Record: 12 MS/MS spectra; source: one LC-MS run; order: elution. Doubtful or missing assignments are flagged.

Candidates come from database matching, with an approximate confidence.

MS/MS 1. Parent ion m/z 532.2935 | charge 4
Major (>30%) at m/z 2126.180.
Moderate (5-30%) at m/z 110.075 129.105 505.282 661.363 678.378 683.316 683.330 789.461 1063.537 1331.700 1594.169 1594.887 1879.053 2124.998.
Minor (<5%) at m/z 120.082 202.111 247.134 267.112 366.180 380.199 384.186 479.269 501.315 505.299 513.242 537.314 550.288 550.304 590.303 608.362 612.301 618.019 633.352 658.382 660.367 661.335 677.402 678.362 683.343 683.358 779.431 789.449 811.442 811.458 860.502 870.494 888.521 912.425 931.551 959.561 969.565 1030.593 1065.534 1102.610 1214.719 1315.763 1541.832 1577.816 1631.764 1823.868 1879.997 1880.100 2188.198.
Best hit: (pyro)-QVKGHGAKVAAALTKAVEHLD
Match confidence: very likely
Theoretical neutral mass: 2125.1644 Da; Error: -9.2 ppm; Protein match: Hemoglobin subunit alpha (HBA, P01966); Measured neutral mass: 2125.145 Da
Labelled peaks:
y2	247.134
y3	384.186
y4	513.242
y5	612.301
y6	683.330
y7	811.442
b6	590.303
b7	661.335
b8	789.449
b9	888.521
b10	959.561
b11	1030.593
b13	1214.719
b14	1315.763
b14^2	658.382
b19	1880.100
y3-18	366.180
y13-18^2	660.367
b9-18	870.494
b19-18^2	931.551
a7	633.352
Imm-H	110.075

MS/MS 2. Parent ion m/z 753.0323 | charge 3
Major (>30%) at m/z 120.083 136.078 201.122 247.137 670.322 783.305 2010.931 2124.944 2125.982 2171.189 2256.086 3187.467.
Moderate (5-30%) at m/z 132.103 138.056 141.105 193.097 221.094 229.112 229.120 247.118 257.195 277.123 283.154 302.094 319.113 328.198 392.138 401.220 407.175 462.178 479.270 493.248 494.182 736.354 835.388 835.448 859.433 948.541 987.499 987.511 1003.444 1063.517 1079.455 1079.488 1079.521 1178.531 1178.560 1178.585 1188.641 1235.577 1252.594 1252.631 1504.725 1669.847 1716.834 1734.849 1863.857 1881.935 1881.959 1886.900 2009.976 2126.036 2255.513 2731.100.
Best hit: APSEERVYM(ox)VGKANSVFEDL
Match confidence: very likely
Theoretical neutral mass: 2256.0732 Da; Error: +0.8 ppm; Protein match: Renin receptor (ATP6AP2, O75787); Measured neutral mass: 2256.075 Da
Labelled peaks:
y1	132.103
y10	1079.521
y11	1178.585
b6	670.322
b9	1079.488
b10	1178.560
b11	1235.577
b16	1734.849
b17	1881.935
b18	2010.931
b19	2125.982
b19^2	1063.517
y2-18	229.120
y13-17^2	736.354
b16-18	1716.834
a2	141.105
Imm-F	120.083
Imm-Y	136.078

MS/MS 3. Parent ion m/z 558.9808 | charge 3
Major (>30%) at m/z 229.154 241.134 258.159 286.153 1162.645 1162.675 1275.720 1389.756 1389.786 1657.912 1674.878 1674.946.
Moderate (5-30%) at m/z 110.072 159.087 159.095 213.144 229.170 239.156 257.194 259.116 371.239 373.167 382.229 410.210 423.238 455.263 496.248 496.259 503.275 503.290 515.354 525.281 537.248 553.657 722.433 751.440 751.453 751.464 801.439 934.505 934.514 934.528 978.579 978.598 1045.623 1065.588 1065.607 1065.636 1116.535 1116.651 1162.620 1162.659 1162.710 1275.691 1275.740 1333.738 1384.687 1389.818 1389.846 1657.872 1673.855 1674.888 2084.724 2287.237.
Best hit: WVINPSGGLISKGHPL
Match confidence: very likely
Theoretical neutral mass: 1673.9253 Da; Error: -2.8 ppm; Protein match: Sterol carrier protein 2 (SCP2, P22307); Measured neutral mass: 1673.921 Da
Labelled peaks:
y2	229.154
y4	423.238
y7	751.440
y10	978.579
y11	1065.607
y12	1162.659
y14	1389.786
b2	286.153
b4-17	496.259
a2	258.159
a3	371.239
Imm-H	110.072

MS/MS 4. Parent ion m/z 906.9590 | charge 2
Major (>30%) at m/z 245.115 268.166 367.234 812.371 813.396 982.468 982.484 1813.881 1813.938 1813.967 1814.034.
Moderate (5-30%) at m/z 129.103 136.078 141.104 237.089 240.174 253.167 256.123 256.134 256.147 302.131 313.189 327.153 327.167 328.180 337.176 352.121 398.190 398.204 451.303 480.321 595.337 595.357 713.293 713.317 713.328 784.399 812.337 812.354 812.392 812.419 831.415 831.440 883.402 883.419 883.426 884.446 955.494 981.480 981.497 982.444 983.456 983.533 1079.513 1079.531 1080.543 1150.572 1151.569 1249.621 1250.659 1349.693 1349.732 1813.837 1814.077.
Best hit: VAPKGDEEGVPAVVIDMS
Match confidence: very likely
Theoretical neutral mass: 1811.8975 Da; Error: +3.3 ppm; Protein match: Plastin-2 (LCP1, P13796); Measured neutral mass: 1811.903 Da
Labelled peaks:
y2	237.089
y3	352.121
y8	831.440
b3	268.166
b9	883.419
b10	982.484
b11	1079.531
b12	1150.572
b13	1249.621
y16-17^2	813.396
a3	240.174

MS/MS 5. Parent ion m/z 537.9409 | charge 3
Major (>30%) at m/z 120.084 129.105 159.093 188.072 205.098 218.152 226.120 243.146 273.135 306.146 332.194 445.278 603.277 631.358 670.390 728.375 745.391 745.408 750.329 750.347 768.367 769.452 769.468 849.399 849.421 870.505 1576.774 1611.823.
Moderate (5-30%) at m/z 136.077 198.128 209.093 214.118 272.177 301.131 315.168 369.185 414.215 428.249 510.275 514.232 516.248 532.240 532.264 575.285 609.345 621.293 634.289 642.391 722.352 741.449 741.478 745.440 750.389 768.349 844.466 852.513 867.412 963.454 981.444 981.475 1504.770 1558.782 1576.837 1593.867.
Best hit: EEKYAFVNWINKA
Match confidence: near certain
Theoretical neutral mass: 1610.8093 Da; Error: -5.2 ppm; Measured neutral mass: 1610.801 Da
Labelled peaks:
y2	218.152
y3	332.194
y4	445.278
y5	631.358
y6	745.391
y7	844.466
b5	621.293
b6	768.349
b7	867.412
b8	981.475
y3-17	315.168
y4-17	428.249
y6-17	728.375
b4-18	532.240
b5-18	603.277
b6-18	750.347
b7-18	849.421
b8-18	963.454
b12-18	1504.770
precursor-17^3	532.264
precursor	1611.823
internal VN	214.118
internal NK	243.146
internal NW-28	273.135
internal NW	301.131
internal NWI	414.215
internal KYAF	510.275
Imm-Y	136.077
Imm-W	159.093

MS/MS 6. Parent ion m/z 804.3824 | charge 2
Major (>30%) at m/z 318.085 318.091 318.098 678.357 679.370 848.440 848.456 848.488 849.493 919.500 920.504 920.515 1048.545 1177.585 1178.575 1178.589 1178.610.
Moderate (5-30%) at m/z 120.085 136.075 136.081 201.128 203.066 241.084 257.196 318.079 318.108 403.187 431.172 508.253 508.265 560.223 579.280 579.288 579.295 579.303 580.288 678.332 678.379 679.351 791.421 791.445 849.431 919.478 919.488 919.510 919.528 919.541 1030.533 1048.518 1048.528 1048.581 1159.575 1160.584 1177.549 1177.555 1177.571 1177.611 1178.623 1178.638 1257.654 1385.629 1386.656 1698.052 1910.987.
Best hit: SDDIEEAGIVAREFG
Match confidence: near certain
Theoretical neutral mass: 1606.7475 Da; Error: +1.7 ppm; Protein match: Cochlin (COCH, O43405); Measured neutral mass: 1606.750 Da
Labelled peaks:
y4	508.253
y5	579.288
y6	678.357
y7	791.445
y8	848.456
y9	919.500
y10	1048.545
y11	1177.585
b2	203.066
b3	318.091
b4	431.172
b5	560.223
b13	1385.629
y10-18	1030.533
y11-18	1159.575
y11-18^2	580.288
y11-18 13C	1160.584
y11 13C	1178.589

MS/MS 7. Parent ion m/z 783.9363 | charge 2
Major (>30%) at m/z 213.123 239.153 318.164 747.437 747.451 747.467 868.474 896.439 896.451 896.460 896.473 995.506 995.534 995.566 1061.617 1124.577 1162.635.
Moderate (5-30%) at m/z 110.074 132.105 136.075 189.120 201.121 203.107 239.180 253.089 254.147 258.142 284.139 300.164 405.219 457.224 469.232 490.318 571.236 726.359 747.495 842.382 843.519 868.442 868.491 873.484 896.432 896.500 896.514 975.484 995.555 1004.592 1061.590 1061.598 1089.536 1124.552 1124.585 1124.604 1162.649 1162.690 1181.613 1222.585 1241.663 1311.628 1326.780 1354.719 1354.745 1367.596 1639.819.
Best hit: SGLFTGGSLPPARLPP
Match confidence: very likely
Theoretical neutral mass: 1565.8566 Da; Error: +0.9 ppm; Protein match: Macrophage-expressed gene 1 protein (MPEG1, Q2M385); Measured neutral mass: 1565.858 Da
Labelled peaks:
y2	213.123
y7	747.451
y10	1004.592
y11	1061.617
y12	1162.649
b3	258.142
b4	405.219
b13	1241.663
b14	1354.745
y8-17	843.519

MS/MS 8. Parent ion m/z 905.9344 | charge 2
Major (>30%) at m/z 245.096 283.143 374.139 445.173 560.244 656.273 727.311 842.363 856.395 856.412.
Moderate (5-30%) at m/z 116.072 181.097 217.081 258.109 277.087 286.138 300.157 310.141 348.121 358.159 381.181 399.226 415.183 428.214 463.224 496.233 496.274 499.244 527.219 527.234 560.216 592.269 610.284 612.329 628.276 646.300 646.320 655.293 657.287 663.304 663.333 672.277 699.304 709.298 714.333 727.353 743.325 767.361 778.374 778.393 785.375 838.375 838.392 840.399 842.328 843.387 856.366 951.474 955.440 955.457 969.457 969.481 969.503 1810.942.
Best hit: DEIGLDAAALPGQPM(ox)EAP
Match confidence: very likely
Theoretical neutral mass: 1809.8455 Da; Error: +4.8 ppm; Protein match: Amino acid transporter heavy chain SLC3A2 (SLC3A2, P08195); Measured neutral mass: 1809.854 Da
Labelled peaks:
y1	116.072
y5	560.244
y8	842.363
y9	955.457
b3	358.159
b4	415.183
b7	714.333
b8	785.375
b9	856.412
b10	969.481
y4-18	445.173
y7-18	727.311
y8-64	778.374
b8-18	767.361
b9-18	838.392
b10-18	951.474
a2	217.081
internal DAA	258.109
internal PGQ	283.143
internal GLD	286.138
internal EIG	300.157
internal M(ox)EA	348.121
internal PM(ox)E	374.139
internal IGLD	399.226
internal PGQPM(ox)E	656.273

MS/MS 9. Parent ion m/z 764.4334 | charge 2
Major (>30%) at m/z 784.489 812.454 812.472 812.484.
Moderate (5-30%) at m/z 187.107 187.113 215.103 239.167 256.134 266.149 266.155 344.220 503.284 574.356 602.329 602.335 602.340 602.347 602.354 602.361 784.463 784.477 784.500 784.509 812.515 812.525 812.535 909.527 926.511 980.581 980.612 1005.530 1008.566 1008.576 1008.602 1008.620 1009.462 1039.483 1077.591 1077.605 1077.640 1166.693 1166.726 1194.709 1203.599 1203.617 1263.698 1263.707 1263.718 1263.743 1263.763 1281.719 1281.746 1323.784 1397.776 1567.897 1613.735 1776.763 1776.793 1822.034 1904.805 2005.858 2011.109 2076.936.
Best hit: RAQFVPLPVSVSVE
Match confidence: very likely
Theoretical neutral mass: 1526.8457 Da; Error: +4.3 ppm; Protein match: Alpha-2-HS-glycoprotein (AHSG, P12763); Measured neutral mass: 1526.852 Da
Labelled peaks:
y9	926.511
b5	602.340
b7	812.472
b8	909.527
b9	1008.602
b11	1194.709
b12	1281.719
b10-18	1077.605
b12-18	1263.718
a7	784.477
a11	1166.693

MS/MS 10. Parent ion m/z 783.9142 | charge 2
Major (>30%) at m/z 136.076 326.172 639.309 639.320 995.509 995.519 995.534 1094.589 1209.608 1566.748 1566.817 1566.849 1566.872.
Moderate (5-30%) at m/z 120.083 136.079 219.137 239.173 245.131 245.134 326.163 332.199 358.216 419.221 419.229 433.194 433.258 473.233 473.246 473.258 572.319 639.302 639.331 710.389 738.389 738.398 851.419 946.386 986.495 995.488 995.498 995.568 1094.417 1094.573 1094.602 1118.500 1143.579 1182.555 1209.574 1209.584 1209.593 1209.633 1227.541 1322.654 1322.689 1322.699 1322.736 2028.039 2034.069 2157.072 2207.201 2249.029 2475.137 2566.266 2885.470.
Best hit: FPLDVGSIVGYSGQK
Match confidence: near certain
Theoretical neutral mass: 1565.8090 Da; Error: +3.1 ppm; Protein match: Prolyl endopeptidase (PREP, P48147); Measured neutral mass: 1565.814 Da
Labelled peaks:
y3	332.199
y4	419.221
y6	639.309
y7	738.389
y10	995.519
y11	1094.589
y12	1209.608
y13	1322.699
y14^2	710.389
b2	245.131
b3	358.216
b4	473.233
b5	572.319
precursor	1566.817
internal PLD	326.172
Imm-F	120.083
Imm-Y	136.076

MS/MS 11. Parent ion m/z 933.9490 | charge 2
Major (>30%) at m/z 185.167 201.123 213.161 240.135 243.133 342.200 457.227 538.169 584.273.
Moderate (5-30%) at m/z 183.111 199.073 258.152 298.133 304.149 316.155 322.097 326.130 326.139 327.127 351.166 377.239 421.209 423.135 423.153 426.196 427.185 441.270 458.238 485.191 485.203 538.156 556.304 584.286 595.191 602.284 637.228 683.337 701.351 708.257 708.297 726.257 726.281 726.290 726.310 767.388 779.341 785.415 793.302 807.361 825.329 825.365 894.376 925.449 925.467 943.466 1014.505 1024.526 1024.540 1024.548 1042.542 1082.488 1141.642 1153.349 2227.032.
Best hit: LDISTSAPGSLQMQYQQ
Match confidence: toss-up
Measured neutral mass: 1865.883 Da
Labelled peaks:
y6	825.365
y9	1082.488
b3	342.200
b8	785.415
b11	1042.542
b8-18	767.388
b11-18	1024.526
a2	201.123
precursor-17^2	925.449

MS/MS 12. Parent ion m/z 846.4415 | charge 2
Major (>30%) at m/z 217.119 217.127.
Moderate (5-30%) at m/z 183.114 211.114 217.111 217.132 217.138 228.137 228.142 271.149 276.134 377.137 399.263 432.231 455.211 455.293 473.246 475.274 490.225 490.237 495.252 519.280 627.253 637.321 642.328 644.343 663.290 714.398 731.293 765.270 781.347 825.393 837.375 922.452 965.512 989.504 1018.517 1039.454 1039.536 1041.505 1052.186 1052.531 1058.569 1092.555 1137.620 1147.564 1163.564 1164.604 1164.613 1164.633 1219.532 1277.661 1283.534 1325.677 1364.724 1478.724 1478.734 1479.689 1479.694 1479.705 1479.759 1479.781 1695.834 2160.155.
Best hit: VLDSIQQFSGLERTV
Match confidence: very likely
Theoretical neutral mass: 1690.8890 Da; Error: -12.1 ppm; Protein match: Protein SLFN14 (SLFN14, P0C7P3); Measured neutral mass: 1690.868 Da
Labelled peaks:
y10	1164.604
y11	1277.661
y12	1364.724
y13	1479.759
b9	1018.517
y10-17	1147.564

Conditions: Source organism: Homo sapiens. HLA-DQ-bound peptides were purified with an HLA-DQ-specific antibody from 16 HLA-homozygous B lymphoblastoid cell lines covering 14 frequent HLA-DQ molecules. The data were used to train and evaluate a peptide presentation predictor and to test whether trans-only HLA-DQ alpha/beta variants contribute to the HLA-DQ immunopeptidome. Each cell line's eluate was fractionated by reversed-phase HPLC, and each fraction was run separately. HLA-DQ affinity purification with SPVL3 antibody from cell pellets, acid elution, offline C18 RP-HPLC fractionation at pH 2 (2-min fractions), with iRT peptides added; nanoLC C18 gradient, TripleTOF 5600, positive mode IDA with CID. Sample details: run type: fraction series; strain: IHW09090; material: HLA-homozygous B lymphoblastoid cells; medium: RPMI with 15% fetal bovine serum and sodium pyruvate; extract: HLA-DQ-bound peptides (SPVL3 antibody affinity eluate); fraction: RP-HPLC fraction 23. Enzyme field: none; sample not digested. MS instrument: TripleTOF 5600.